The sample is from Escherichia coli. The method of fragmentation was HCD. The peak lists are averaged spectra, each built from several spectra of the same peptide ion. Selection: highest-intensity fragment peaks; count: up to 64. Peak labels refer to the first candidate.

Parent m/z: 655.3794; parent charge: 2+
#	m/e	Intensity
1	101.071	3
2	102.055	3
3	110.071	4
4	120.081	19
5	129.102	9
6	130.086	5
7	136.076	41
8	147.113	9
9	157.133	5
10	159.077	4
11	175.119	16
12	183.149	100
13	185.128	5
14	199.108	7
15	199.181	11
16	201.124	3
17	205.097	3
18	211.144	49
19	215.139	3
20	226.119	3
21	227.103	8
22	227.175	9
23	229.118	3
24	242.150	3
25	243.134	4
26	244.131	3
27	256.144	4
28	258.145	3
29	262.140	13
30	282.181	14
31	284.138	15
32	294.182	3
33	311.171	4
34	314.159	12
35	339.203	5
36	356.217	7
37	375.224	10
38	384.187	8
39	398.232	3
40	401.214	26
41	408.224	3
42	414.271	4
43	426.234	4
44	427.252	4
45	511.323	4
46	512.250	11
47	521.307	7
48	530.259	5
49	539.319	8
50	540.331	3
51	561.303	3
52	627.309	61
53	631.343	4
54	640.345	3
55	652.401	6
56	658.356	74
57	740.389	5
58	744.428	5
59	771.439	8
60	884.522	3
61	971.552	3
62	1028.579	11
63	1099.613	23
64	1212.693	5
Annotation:
  147.11 y1+
  262.14 y2+
  375.22 y3+
  561.30 y4+
  658.36 y5+
  771.44 y6+
  884.52 y7+
  971.55 y8+
  1028.58 y9+
  1099.61 y10+
  1212.69 y11+
  211.14 b2+
  282.18 b3+
  339.20 b4+
  426.23 b5+
  539.32 b6+
  652.40 b7+
  129.10 y1-H2O+
  130.09 y1-NH3+
  244.13 y2-H2O+
  640.35 y5-H2O+
  408.22 b5-H2O+
  521.31 b6-H2O+
  183.15 a2+
  511.32 a6+
  157.13 int LA-CO
  185.13 int LA
  199.18 int LI-CO
  201.12 int SL
  227.18 int LI
  229.12 int ID
  242.15 int LAG
  256.14 int PW-CO
  258.15 int GSL
  284.14 int PW
  512.25 int PWID
  540.33 b6+ iso1
Call: PLAGSLIPWIDK
Estimated probability: 99%
Elemental formula: C63H100N14O16
Theoretical neutral mass: 1308.7442 Da
Matched intensity: 63%
Species: Escherichia coli